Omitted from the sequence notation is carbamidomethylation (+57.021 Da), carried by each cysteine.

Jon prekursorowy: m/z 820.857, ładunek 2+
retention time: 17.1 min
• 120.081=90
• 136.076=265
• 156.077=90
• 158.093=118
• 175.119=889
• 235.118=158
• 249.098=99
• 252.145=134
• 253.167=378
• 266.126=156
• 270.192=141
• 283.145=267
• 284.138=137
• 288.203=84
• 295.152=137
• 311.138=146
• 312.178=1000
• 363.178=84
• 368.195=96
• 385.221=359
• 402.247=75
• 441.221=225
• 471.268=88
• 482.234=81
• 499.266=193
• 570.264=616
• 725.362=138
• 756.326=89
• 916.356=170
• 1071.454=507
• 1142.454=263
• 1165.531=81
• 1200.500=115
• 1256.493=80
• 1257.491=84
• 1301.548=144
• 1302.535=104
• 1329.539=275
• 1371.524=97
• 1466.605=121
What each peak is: 175.119 is y1 +R, 312.178 is y2 +H, 441.221 is y3 +E, 570.264 is y4 +E, 756.326 is y6 +AD, 916.356 is y7 +C, 1142.454 is y9 +PE, 1256.493 is y10 +N, 1371.524 is y11 +D, 270.192 is b2 +LR, 385.221 is b3 +D, 499.266 is b4 +N, 725.362 is b6 +PE, 363.178 is b6^2, 1071.454 is b9 +CAD, 1200.500 is b10 +E, 1329.539 is b11 +E, 1466.605 is b12 +H, 158.093 is y1-NH3, 295.152 is y2-NH3, 253.167 is b2-NH3, 368.195 is b3-NH3, 482.234 is b4-NH3, 471.268 is a4, 1301.548 is a11, 1257.491 is y10 iso1
What it could be:
  LRDNPECADEEHR - 99%
Elemental formula: C64H101N23O26S
Cleavages seen: 9 of 12
Protein: Phosphoribosylformylglycinamidine synthase (purL, B4EZW3)
Species: Proteus mirabilis
Observed mass: 1639.699 Da

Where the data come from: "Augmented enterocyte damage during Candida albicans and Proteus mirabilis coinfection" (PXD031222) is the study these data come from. Species in the dataset: Candida albicans and Proteus mirabilis HI4320. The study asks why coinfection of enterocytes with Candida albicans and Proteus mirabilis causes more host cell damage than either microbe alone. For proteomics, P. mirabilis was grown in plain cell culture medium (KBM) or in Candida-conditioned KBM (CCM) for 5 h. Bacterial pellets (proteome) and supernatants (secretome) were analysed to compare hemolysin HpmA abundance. Recorded for this sample: strain: HI4320; medium: KBM cell culture medium; treatment: none (unconditioned medium); time: 5 h. Digest: trypsin. MS instrument: Q Exactive HF.